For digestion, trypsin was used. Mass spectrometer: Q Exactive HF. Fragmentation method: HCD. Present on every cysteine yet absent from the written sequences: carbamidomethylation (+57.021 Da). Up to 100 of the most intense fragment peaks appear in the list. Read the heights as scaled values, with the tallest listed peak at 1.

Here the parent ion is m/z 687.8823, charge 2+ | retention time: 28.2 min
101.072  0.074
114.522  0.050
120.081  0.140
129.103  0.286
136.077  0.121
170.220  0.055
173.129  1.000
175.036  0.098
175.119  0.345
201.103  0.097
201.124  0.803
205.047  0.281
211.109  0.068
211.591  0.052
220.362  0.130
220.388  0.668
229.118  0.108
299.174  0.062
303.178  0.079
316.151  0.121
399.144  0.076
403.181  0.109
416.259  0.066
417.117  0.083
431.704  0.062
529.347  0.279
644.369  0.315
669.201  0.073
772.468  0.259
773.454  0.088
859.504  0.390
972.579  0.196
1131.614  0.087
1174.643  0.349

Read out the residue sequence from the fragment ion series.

Precursor m/z 687.8823, charge 2+, neutral mass 1373.750 Da.

From a start of water plus a proton (19.018), the y ions read from the C-terminal end:
y1 175.119: +156.101 = R
y2 303.178: +128.059 = Q
y3 416.259: +113.081 = L/I
y4 529.347: +113.088 = L/I
y5 644.369: +115.022 = D
y6 772.468: +128.099 = K
y7 859.504: +87.036 = S
y8 972.579: +113.075 = L/I
y10 1174.643: +202.064 = a gap that could be A + M, or D + S
Remaining mass between the last y ion and MH+: 200.11 = a gap that could be L/I + S, or T + V

b fragments, read from the N-terminus, starting with one proton (1.007):
b2 201.124: +200.117 = a gap that could be L/I + S, or T + V
b4 403.181: +202.057 = a gap that could be D + S

Putting the steps together: <gap 200.117><gap 202.057>LSKDLLQR. This is not a full sequence. Read L as L or I.

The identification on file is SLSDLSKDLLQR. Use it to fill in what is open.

200.117: SL, 200.116 by calculation
202.057: SD, 202.059 by calculation
The peptide's calculated mass is 1373.751 Da.

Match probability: 99%
Assigned peaks: {"101.072": "immonium Q", "173.129": "a2", "175.119": "y1", "201.124": "b2", "229.118": "int DL", "303.178": "y2", "316.151": "int LSD", "403.181": "b4", "416.259": "y3", "529.347": "y4", "644.369": "y5", "772.468": "y6", "859.504": "y7", "972.579": "y8", "1174.643": "y10"}